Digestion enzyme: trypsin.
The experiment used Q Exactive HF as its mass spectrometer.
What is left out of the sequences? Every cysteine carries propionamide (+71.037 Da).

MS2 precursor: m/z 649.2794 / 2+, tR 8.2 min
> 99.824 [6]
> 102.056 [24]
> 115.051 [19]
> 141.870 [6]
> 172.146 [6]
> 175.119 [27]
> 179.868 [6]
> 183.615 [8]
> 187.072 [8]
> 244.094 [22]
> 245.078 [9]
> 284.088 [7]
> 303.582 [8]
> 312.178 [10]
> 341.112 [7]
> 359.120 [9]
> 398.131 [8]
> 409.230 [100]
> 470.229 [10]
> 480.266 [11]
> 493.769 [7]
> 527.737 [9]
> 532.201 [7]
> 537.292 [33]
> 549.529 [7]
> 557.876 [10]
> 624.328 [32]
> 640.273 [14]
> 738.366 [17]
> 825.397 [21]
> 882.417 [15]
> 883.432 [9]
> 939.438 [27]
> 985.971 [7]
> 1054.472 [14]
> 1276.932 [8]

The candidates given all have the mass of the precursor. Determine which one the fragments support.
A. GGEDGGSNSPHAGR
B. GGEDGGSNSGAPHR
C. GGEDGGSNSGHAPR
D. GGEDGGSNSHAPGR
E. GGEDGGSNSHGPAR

Answer: B
Totals of matched b and y ions: 13 for A, 16 for B, 14 for C, 13 for D and 13 for E.

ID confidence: 0.99
Assigned peaks:
y3+ 409.230
y5+ 537.292
y6+ 624.328
y1+ 175.119
y10+ 939.438
E immonium 102.056
b3+ 244.094
y8+ 825.397
b2+ 115.051
y7+ 738.366
y9+ 882.417
y11+ 1054.472
parent-H2O++ 640.273
y4+ 480.266
y10++ 470.229
y2+ 312.178
b4+ 359.120
y11++ 527.737
int. ED 245.078
b5-H2O+ 398.131
int. GE 187.072
b4-H2O+ 341.112